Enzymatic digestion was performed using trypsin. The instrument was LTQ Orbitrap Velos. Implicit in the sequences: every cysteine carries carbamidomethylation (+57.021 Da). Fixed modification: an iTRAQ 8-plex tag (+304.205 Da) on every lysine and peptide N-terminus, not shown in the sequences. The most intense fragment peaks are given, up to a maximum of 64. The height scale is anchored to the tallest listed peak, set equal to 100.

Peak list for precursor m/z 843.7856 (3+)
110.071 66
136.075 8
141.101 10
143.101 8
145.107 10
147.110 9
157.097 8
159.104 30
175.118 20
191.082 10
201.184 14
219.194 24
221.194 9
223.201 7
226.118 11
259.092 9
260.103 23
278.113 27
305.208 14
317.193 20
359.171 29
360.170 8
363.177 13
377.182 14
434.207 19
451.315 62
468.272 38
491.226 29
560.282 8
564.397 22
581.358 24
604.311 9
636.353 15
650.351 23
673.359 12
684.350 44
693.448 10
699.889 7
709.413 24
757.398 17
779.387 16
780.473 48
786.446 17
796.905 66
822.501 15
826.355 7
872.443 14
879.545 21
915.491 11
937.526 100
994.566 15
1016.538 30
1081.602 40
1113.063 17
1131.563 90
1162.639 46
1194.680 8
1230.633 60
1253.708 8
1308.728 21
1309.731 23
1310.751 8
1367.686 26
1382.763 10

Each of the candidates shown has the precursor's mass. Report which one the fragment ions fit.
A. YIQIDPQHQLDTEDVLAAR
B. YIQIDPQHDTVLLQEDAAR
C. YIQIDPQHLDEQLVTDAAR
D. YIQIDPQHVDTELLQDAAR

D, YIQIDPQHVDTELLQDAAR.

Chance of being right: 0.99
Interpreted peaks: y1 (175.118), y3 (317.193), y5 (560.282), y6 (673.359), y7 (786.446), y8 (915.491), y9 (1016.538), y10 (1131.563), y11 (1230.633), y12 (1367.686), y12^2 (684.350), y14^2 (796.905), b1 (468.272), b2 (581.358), b3 (709.413), b4 (822.501), b5 (937.526), b7 (1162.639), b8^2 (650.351), b9^2 (699.889), b10^2 (757.398), b12^2 (872.443), int. PQ (226.118), int. PQH (363.177), immonium H (110.071), immonium Y (136.075)